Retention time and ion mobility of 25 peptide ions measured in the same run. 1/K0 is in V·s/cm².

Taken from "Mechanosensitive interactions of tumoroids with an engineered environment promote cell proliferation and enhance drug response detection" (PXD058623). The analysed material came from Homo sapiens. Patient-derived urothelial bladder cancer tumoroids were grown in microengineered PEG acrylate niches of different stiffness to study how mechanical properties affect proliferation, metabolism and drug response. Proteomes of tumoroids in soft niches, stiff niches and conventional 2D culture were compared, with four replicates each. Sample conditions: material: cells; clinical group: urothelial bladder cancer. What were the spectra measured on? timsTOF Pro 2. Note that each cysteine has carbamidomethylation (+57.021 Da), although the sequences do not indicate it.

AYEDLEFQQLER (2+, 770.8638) RT 30.0 min; 1/K0 = 0.999
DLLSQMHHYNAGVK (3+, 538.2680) RT 22.9 min; 1/K0 = 0.827
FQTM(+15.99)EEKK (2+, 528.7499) RT 5.3 min; 1/K0 = 0.834
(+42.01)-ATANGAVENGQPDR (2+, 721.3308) RT 11.6 min; 1/K0 = 0.995
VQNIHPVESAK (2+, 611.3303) RT 8.3 min; 1/K0 = 0.916
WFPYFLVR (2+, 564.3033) RT 41.8 min; 1/K0 = 0.872
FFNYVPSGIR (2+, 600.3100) RT 31.3 min; 1/K0 = 0.871
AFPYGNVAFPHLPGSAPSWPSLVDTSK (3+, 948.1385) RT 40.3 min; 1/K0 = 0.990
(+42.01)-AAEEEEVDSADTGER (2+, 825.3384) RT 17.0 min; 1/K0 = 0.993
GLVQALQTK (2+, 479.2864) RT 21.0 min; 1/K0 = 0.795
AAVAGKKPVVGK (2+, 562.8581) RT 5.8 min; 1/K0 = 0.884
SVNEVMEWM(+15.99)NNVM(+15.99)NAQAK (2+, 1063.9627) RT 29.0 min; 1/K0 = 1.173
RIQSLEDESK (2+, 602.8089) RT 8.8 min; 1/K0 = 0.871
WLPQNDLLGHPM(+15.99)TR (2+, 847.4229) RT 26.7 min; 1/K0 = 1.064
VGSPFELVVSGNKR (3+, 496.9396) RT 29.0 min; 1/K0 = 0.820
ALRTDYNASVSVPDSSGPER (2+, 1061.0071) RT 18.3 min; 1/K0 = 1.147
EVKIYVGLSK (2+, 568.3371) RT 13.6 min; 1/K0 = 0.870
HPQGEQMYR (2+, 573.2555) RT 7.0 min; 1/K0 = 0.860
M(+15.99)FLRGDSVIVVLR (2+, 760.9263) RT 31.9 min; 1/K0 = 1.022
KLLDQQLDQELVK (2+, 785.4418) RT 25.8 min; 1/K0 = 1.035
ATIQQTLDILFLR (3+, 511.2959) RT 42.3 min; 1/K0 = 0.810
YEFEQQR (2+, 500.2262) RT 12.8 min; 1/K0 = 0.814
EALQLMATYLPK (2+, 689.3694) RT 36.9 min; 1/K0 = 0.988
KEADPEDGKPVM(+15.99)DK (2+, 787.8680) RT 5.6 min; 1/K0 = 0.975
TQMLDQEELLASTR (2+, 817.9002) RT 29.4 min; 1/K0 = 1.033